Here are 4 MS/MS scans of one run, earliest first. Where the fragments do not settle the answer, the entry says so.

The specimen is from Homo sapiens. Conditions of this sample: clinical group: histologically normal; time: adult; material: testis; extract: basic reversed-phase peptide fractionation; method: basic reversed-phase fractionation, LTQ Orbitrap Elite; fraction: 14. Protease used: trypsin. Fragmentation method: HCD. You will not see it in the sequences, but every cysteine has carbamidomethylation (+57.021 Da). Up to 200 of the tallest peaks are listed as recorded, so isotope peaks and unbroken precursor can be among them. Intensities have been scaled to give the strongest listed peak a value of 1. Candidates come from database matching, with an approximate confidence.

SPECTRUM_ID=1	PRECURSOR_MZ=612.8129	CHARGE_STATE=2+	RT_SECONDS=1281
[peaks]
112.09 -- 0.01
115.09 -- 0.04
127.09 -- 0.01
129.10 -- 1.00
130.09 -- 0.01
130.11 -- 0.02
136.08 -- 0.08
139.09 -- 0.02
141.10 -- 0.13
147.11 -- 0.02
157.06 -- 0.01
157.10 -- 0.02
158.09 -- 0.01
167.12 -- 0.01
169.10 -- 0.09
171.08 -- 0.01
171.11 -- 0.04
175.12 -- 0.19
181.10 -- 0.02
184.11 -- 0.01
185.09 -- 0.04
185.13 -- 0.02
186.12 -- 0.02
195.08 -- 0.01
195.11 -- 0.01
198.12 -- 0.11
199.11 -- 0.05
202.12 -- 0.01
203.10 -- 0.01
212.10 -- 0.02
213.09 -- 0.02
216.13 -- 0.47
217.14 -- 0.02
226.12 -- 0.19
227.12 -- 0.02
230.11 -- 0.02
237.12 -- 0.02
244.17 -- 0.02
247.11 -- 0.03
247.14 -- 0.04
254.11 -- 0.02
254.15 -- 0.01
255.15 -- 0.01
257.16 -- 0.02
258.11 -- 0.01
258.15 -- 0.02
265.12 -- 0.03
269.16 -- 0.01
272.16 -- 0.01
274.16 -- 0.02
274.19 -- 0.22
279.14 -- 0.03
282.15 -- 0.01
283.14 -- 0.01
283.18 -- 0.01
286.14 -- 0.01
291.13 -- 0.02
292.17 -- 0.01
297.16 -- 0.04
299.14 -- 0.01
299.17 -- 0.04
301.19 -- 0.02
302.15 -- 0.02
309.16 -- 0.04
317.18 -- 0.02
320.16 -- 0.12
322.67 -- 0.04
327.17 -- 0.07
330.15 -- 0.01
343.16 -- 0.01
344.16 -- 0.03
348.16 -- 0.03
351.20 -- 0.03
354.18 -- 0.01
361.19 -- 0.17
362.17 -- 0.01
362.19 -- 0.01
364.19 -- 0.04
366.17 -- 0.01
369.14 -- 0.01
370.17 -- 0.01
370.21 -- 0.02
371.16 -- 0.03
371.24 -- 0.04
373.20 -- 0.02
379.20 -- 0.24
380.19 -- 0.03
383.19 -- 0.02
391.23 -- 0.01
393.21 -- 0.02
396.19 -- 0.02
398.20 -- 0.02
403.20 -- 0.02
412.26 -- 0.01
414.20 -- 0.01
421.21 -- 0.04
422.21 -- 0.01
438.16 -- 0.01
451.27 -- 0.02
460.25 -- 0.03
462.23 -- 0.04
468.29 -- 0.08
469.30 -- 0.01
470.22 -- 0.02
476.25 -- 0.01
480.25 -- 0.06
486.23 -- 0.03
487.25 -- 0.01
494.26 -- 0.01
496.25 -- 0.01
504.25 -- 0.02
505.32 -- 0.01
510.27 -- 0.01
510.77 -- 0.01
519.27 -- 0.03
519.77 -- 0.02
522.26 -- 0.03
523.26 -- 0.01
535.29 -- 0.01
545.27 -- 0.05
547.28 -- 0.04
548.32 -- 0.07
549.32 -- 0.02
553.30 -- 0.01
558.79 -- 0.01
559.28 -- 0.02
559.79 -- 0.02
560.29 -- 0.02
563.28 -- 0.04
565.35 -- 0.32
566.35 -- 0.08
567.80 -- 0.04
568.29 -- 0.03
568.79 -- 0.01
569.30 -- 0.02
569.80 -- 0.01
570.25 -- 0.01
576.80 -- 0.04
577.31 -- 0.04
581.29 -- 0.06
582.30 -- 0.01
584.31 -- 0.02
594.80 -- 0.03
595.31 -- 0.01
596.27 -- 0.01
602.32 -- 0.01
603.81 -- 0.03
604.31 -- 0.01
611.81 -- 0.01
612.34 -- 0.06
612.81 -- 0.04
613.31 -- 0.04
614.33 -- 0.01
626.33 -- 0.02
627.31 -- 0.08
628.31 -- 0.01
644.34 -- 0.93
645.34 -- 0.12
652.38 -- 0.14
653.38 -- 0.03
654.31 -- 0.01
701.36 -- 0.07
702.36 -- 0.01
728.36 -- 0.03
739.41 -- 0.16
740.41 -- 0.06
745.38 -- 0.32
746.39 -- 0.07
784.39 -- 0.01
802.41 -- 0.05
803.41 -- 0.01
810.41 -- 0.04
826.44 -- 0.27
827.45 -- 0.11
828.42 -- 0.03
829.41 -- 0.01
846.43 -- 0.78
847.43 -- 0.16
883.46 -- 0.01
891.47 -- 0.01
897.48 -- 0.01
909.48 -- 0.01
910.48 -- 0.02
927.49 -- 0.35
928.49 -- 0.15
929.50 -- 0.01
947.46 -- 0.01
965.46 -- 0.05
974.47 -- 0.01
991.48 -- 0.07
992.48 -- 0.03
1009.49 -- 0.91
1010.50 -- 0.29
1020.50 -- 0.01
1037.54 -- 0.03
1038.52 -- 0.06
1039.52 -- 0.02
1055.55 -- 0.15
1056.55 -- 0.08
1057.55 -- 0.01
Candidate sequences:
  APQTSSSPPPVR with an M+1 precursor [90%]
PTMs: none; Source protein: Serine/arginine repetitive matrix protein 1 (SRRM1, Q8IYB3); Organism: Homo sapiens; Residues whose order the peaks leave open: none
Labelled peaks: y9 at 927.49; y5 at 565.35; y8 at 826.44; y2 at 274.19; y1 at 175.12; y7 at 739.41; y10 at 1055.55; y9 isotope at 928.49; y6 at 652.38; a2 at 141.10; y8 isotope at 827.45; b2 at 169.10; y4 at 468.29; y5 isotope at 566.35; y10 isotope at 1056.55; y5-NH3 at 548.32; int PQT at 327.17; y7 isotope at 740.41; y10-NH3 at 1038.52; y11++ at 576.80; y11++ isotope at 577.31; b3 at 297.16; y11-H2O++ at 567.80; int PQT-H2O at 309.16; y3 at 371.24; b3-H2O at 279.14; y6 isotope at 653.38; y10-H2O at 1037.54; prec-NH3++ at 603.81; b4-H2O at 380.19; y11-NH3++ at 568.29; y10-H2O++ at 519.27; y10-NH3 isotope at 1039.52; b4 at 398.20; y4-NH3 at 451.27; y10-H2O++ isotope at 519.77; y5-NH3 isotope at 549.32; y2-NH3 at 257.16; y9-H2O isotope at 910.48; y7++ at 370.21; y1-NH3 at 158.09; y11-NH3++ isotope at 568.79; int PPP at 292.17; int PPPV at 391.23; y10 2nd isotope at 1057.55; y9-H2O at 909.48; int SPP at 282.15; y4 isotope at 469.30; int PQTS at 414.20; a3 at 269.16; y9 2nd isotope at 929.50; imm(R-NH3) at 112.09; prec-NH3++ isotope at 604.31
Likely co-fragmented peptide: SKYTTPSGEVR (2+), giving b2 at 216.13; b3 at 379.20; y4 at 460.25; b4 at 480.25; y5 at 547.28; b5 at 581.29; y6 at 644.34; y7 at 745.38; y8 at 846.43; y9 at 1009.49

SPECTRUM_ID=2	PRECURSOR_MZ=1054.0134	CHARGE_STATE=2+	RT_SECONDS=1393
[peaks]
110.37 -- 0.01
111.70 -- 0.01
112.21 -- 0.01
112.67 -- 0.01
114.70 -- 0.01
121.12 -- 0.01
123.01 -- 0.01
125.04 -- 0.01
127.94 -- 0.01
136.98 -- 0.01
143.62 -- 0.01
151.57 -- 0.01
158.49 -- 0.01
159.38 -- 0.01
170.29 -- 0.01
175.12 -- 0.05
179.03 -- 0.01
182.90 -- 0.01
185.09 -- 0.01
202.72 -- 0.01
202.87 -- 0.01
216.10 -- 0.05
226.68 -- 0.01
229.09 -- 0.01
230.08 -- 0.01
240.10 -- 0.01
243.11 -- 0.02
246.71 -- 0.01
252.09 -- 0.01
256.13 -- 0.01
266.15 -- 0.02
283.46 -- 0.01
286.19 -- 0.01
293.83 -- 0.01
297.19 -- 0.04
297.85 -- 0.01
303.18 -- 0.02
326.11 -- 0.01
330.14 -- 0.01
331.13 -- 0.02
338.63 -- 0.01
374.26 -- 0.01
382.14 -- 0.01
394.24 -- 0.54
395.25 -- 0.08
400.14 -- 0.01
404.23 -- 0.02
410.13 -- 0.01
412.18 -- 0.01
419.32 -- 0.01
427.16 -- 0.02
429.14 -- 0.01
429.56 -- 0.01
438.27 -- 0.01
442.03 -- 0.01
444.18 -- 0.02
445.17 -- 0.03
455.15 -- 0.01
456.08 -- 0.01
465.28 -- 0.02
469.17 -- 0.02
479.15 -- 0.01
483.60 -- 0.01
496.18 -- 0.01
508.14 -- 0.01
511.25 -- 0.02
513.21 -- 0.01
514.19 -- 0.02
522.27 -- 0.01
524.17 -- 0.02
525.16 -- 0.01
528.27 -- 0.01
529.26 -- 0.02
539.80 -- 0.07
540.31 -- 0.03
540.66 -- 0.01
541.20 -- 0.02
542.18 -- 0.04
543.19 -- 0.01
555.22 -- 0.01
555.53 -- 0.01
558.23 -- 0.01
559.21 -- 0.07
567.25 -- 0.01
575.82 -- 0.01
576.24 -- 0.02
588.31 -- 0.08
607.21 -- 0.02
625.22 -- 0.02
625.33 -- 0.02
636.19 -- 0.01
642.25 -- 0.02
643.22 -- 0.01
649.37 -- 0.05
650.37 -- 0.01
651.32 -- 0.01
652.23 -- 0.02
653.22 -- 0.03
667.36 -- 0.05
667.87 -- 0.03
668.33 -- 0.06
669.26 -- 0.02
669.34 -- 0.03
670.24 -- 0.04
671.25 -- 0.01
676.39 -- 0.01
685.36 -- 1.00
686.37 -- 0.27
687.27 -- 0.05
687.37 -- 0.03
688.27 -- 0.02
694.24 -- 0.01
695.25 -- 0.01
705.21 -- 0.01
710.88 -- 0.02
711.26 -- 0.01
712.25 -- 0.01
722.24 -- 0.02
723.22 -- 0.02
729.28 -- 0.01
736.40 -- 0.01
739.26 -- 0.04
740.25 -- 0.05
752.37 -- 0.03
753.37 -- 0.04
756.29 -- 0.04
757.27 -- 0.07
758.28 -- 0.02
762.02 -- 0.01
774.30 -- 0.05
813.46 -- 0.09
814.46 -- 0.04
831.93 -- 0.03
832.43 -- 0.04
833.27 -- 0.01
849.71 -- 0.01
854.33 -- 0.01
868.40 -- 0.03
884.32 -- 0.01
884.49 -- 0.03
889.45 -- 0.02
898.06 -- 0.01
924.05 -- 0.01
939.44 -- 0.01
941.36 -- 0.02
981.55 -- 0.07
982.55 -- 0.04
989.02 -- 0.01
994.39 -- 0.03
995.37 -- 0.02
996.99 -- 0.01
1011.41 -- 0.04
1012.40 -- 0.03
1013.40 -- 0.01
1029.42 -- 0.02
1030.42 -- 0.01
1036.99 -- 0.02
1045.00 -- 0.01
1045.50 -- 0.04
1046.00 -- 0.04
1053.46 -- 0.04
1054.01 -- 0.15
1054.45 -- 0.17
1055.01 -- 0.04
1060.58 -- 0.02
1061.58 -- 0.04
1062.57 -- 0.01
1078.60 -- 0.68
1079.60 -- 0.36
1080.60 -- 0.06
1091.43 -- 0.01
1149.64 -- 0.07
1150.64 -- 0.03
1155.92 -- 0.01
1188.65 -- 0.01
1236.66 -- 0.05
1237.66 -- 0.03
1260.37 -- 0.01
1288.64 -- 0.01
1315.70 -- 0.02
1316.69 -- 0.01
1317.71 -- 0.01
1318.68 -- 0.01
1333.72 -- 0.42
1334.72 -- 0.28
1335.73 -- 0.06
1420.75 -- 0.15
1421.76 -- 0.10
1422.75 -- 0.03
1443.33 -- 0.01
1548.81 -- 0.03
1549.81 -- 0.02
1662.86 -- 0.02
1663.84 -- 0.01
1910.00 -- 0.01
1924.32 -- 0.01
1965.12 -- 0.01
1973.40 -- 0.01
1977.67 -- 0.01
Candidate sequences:
  NTNN[Deamidated]NQSPSAPPAKPPSTQR [55%]
  NTNNN[Deamidated]QSPSAPPAKPPSTQR [35%]
Source protein: A-kinase anchor protein 4 (AKAP4, Q5JQC9); Organism: Homo sapiens
Labelled peaks, assuming the first: y6 at 685.36; y10 at 1078.60; int PPAK at 394.24; y13 at 1333.72; y10 isotope at 1079.60; y13 isotope at 1334.72; y6 isotope at 686.37; y14 at 1420.75; prec++ at 1054.01; y14 isotope at 1421.76; y7 at 813.46; int PPAK isotope at 395.25; y5 at 588.31; b5 at 559.21; y11 at 1149.64; y10++ at 539.80; b7-NH3 at 757.27; y9 at 981.55; y6-NH3 at 668.33; y10 2nd isotope at 1080.60; y13 2nd isotope at 1335.73; y13++ at 667.36; b2 at 216.10; b7 at 774.30; b6 at 687.27; y12 at 1236.66; y1 at 175.12; b7-H2O at 756.29; prec-NH3++ at 1045.50; b6-NH3 at 670.24; y9 isotope at 982.55; int PAK at 297.19; b5-NH3 at 542.18; y7 isotope at 814.46; prec-NH3++ isotope at 1046.00; y16++ isotope at 832.43; b10-H2O at 1011.41; y8 at 884.49; y10++ isotope at 540.31; y6 2nd isotope at 687.37; y14 2nd isotope at 1422.75; y11 isotope at 1150.64; y15 at 1548.81; y13++ isotope at 667.87; y12 isotope at 1237.66; y6-NH3 isotope at 669.34; b4 at 445.17; y16++ at 831.93; y10-H2O at 1060.58; b6-H2O at 669.26; int APP at 266.15; y13-H2O at 1315.70; b4-H2O at 427.16; int NQ at 243.11; b7-NH3 isotope at 758.28; y14++ at 710.88; b10 at 1029.42; int TNN[Deamidated] at 331.13; b5-H2O at 541.20; y3 at 404.23; y17++ at 889.45; b9-NH3 at 941.36; y15 isotope at 1549.81; y2 at 303.18; int PPSTQ at 511.25; y16 at 1662.86; b6 isotope at 688.27; int NN[Deamidated] at 230.08; b5-NH3 isotope at 543.19; b10 isotope at 1030.42; b3 at 330.14; y19++ at 996.99; prec-H2O++ at 1045.00; int PSA at 256.13; b8-NH3 at 854.33; b6-NH3 isotope at 671.25; int SP at 185.09

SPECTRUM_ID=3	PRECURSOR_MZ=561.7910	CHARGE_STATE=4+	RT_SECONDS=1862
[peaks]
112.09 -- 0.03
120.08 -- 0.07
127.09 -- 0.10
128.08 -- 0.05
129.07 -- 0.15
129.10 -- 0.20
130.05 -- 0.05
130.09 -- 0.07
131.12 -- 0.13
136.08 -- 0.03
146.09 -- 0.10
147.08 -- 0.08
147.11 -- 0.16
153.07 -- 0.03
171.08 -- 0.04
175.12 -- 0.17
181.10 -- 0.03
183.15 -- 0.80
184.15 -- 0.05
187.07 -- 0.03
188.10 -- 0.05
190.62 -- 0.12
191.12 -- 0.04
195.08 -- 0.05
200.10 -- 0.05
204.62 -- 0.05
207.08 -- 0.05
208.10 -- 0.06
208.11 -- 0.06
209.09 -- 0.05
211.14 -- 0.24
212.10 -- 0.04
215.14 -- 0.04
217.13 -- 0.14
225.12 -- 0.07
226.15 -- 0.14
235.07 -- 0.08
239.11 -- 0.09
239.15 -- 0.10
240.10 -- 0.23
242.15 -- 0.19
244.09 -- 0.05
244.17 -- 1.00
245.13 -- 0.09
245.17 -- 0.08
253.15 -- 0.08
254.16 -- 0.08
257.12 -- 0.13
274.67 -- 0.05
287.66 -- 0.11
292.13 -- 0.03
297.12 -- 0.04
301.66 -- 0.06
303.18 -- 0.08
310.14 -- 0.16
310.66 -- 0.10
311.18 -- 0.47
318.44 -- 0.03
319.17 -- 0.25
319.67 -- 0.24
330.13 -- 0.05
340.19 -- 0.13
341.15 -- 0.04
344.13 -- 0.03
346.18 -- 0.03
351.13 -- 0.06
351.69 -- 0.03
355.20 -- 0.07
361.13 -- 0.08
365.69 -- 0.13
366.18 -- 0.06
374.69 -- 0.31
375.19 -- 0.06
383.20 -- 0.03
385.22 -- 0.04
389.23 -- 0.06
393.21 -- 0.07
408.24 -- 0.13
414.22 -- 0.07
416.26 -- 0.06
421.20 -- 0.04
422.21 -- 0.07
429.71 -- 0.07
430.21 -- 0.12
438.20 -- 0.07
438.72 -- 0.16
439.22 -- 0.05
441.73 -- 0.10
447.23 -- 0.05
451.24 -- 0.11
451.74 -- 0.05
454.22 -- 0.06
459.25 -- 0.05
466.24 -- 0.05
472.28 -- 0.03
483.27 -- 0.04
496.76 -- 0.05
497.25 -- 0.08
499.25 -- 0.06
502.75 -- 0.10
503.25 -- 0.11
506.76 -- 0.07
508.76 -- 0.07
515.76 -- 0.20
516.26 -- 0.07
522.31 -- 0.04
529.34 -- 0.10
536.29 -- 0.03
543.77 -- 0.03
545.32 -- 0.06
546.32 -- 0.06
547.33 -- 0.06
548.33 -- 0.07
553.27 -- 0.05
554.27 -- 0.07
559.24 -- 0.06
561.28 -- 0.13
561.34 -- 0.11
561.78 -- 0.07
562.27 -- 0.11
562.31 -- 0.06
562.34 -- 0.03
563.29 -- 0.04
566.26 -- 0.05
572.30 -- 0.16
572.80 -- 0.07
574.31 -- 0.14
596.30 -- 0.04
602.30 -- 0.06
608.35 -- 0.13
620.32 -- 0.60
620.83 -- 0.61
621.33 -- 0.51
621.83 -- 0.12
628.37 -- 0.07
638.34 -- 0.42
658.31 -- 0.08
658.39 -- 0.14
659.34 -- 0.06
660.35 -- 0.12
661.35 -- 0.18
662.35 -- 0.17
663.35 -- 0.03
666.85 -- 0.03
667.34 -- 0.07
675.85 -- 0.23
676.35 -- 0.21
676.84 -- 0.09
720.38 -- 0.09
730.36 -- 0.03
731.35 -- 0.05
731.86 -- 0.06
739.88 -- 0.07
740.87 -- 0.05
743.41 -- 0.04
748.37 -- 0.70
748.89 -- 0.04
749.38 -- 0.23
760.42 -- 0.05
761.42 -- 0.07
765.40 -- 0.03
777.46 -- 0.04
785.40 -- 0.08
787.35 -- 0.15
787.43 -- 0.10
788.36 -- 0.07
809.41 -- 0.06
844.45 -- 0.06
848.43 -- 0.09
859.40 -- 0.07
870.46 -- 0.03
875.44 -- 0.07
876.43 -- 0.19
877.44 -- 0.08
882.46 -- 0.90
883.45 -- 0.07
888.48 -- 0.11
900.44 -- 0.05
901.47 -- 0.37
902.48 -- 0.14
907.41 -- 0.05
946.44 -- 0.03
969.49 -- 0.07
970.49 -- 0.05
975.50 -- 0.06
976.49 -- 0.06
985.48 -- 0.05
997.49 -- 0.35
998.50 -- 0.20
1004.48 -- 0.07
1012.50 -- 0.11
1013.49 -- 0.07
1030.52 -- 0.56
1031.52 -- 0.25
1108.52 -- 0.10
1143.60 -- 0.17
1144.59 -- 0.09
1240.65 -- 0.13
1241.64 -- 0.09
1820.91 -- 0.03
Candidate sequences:
  GPRPPN[Deamidated]QQQPIEGTDRVEPK [99%]
PTMs: deamidation on N6; Precursor mass error: +2.4 ppm; Source protein: Y-box-binding protein 2 (YBX2, Q9Y2T7); Organism: Homo sapiens; Residues whose order the peaks leave open: G1-R3, V17-E18
Labelled peaks: y2 at 244.17; int PI-CO at 183.15; b7 at 748.37; y11++ at 620.83; b6 at 620.32; y9 at 1030.52; y11++ isotope at 621.33; b3 at 311.18; y8 at 901.47; b7++ at 374.69; y9 isotope at 1031.52; int PI at 211.14; y12-H2O++ at 675.85; b7 isotope at 749.38; y12-H2O++ isotope at 676.35; y9++ at 515.76; y1-H2O at 129.10; b8 at 876.43; y10 at 1143.60; int PPN[Deamidated] at 310.14; y1 at 147.11; y10++ at 572.30; b8++ at 438.72; y8 isotope at 902.48; y2-H2O at 226.15; int PIE at 340.19; b7-H2O++ at 365.69; int QQ at 257.12; b4 at 408.24; y11 at 1240.65; b8-NH3++ at 430.21; y11++ 2nd isotope at 621.83; y9-H2O at 1012.50; y8++ at 451.24; b9++ isotope at 503.25; b9++ at 502.75; b6++ at 310.66; a2 at 127.09; y11 isotope at 1241.64; y10 isotope at 1144.59; a7 at 720.38; y2 isotope at 245.17; b5++ at 253.15; int PR at 254.16; b8 isotope at 877.44; b9 at 1004.48; y9++ isotope at 516.26; y9-NH3 at 1013.49; y9-H2O++ at 506.76; y3-H2O at 355.20; y13-H2O++ at 739.88; b8-NH3 at 859.40; y1-NH3 at 130.09; y5 at 628.37; y11+++ at 414.22; y10++ isotope at 572.80; int PPN[Deamidated]Q at 438.20; b8-H2O++ at 429.71; a9 at 976.49; b7-NH3++ at 366.18; b6-H2O++ at 301.66; y7 at 844.45; b7++ isotope at 375.19; b6-H2O at 602.30; b8++ isotope at 439.22; b4++ at 204.62; int PPN[Deamidated]QQ at 566.26; int PI-CO isotope at 184.15; y8++ isotope at 451.74; b7-NH3 at 731.35; int RPPN[Deamidated] at 466.24; int N[Deamidated]Q at 244.09; int PN[Deamidated]Q at 341.15; int RVE at 385.22; y13++ at 748.89; int PRPPN[Deamidated] at 563.29; y6 at 743.41; y4 at 472.28; b7-H2O at 730.36; int EG at 187.07; imm(R-NH3) at 112.09

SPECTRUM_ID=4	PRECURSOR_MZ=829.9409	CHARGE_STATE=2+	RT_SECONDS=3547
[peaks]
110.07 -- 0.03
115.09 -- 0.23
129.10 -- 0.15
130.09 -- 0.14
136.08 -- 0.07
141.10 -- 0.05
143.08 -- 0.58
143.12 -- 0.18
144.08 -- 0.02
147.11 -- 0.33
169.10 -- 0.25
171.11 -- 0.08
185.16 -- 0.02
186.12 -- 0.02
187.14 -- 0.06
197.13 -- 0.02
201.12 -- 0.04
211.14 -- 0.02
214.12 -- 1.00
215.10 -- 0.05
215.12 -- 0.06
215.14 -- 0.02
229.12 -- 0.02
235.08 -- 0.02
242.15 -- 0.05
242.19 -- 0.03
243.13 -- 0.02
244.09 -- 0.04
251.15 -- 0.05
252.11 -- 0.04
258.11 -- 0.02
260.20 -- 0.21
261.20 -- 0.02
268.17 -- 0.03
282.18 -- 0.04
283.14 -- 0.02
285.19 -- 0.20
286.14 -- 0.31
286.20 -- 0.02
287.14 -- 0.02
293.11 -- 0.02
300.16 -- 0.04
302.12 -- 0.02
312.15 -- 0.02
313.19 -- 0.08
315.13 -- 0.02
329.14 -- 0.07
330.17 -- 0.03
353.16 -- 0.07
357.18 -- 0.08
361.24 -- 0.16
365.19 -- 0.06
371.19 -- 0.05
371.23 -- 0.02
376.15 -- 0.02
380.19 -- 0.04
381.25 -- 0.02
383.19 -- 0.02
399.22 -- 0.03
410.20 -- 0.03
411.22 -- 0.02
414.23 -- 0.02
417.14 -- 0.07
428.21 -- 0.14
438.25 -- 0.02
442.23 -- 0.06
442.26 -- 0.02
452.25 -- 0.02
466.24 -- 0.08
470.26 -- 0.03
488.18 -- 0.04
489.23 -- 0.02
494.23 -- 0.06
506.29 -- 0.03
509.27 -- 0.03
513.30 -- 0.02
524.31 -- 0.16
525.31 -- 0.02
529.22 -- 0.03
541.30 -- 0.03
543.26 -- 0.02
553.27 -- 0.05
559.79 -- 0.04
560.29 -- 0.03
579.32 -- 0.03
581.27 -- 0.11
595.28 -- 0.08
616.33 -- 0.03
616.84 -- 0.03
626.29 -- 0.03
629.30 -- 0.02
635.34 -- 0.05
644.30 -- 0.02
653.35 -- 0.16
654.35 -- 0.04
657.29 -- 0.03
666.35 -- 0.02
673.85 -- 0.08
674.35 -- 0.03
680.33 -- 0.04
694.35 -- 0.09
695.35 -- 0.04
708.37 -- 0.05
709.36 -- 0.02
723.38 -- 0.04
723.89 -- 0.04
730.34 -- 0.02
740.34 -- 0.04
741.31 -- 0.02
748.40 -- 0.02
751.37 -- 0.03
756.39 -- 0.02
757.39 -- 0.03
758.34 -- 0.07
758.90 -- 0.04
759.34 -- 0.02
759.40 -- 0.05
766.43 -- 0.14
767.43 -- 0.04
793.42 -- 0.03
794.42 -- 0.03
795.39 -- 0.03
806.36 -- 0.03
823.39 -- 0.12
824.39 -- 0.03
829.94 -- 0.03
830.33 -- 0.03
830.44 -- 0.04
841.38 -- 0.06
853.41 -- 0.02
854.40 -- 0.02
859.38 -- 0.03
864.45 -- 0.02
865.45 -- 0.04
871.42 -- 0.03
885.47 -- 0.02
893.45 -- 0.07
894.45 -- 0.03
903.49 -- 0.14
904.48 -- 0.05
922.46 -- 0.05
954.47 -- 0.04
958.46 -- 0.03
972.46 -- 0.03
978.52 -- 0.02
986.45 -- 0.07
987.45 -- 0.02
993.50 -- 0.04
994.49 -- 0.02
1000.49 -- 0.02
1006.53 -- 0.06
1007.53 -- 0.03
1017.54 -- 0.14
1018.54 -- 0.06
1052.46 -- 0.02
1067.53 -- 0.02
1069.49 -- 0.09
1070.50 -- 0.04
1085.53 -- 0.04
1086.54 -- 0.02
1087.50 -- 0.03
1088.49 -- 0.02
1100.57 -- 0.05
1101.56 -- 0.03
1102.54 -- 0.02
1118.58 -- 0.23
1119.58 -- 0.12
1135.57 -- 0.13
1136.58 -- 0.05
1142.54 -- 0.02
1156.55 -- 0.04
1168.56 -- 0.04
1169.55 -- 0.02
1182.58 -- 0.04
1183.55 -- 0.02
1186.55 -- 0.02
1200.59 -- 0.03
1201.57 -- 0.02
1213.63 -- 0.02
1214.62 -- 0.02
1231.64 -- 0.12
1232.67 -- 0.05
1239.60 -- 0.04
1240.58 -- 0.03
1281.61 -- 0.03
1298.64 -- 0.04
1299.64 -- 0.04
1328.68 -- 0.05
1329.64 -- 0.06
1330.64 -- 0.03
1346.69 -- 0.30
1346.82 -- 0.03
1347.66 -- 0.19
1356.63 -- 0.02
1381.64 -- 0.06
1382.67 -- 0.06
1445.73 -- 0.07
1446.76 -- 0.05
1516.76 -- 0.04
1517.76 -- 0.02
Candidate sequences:
  AAAVDLTNHLEYTLK [99%]
PTMs: none; Precursor mass error: -0.2 ppm; Source protein: Serine/threonine-protein kinase 31 (STK31, Q9BXU1); Organism: Homo sapiens; Residues whose order the peaks leave open: none
Labelled peaks: b3 at 214.12; b2 at 143.08; y1 at 147.11; int AVD at 286.14; y11 at 1346.69; y9 at 1118.58; a2 at 115.09; y2 at 260.20; a4 at 285.19; int AV-CO at 143.12; y5 at 653.35; y3 at 361.24; y4 at 524.31; y1-H2O at 129.10; y7 at 903.49; y8 at 1017.54; y1-NH3 at 130.09; y6 at 766.43; b5 at 428.21; b11 at 1135.57; y9 isotope at 1119.58; b4 at 313.19; int AV at 171.11; int LTNH at 466.24; int AAVD at 357.18; y11++ at 673.85; b9 at 893.45; imm(Y) at 136.08; int TNH at 353.16; b10 at 1006.53; y8 isotope at 1018.54; int LT-CO at 187.14; b3 isotope at 215.12; int NHLE at 494.23; int NHL at 365.19; int HL at 251.15; int VD at 215.10; y13++ isotope at 759.40; int AAV at 242.15; y5-H2O at 635.34; y9-H2O at 1100.57; b11 isotope at 1136.58; y11-H2O at 1328.68; int DL-CO at 201.12; y5 isotope at 654.35; y6 isotope at 767.43; y12++ at 723.38; b12 isotope at 1299.64; a9 at 865.45; int NH at 252.11; b12 at 1298.64; y12++ isotope at 723.89; int HLE at 380.19; y13++ at 758.90; prec++ isotope at 830.44; y9++ at 559.79; y9-NH3 at 1101.56; b9 isotope at 894.45; prec++ at 829.94; y11++ isotope at 674.35; int AVDL at 399.22; y14++ at 794.42; int DLT at 330.17; imm(H) at 110.07; b6 at 541.30; b5-H2O at 410.20; y10++ isotope at 616.84; b10 isotope at 1007.53; y9++ isotope at 560.29; y10++ at 616.33; y2-H2O at 242.19; b12-NH3 at 1281.61; y8++ at 509.27; y4-H2O at 506.29; int DL at 229.12; int HLEY at 543.26; int LE at 243.13; int AVD isotope at 287.14; int LT at 215.14; int LT-H2O at 197.13; int DLT-H2O at 312.15; a6 at 513.30; b2 isotope at 144.08; y4 isotope at 525.31; b8 at 756.39; y7-H2O at 885.47; y2 isotope at 261.20; y7++ at 452.25; a4 isotope at 286.20; a3 at 186.12; int EY at 293.11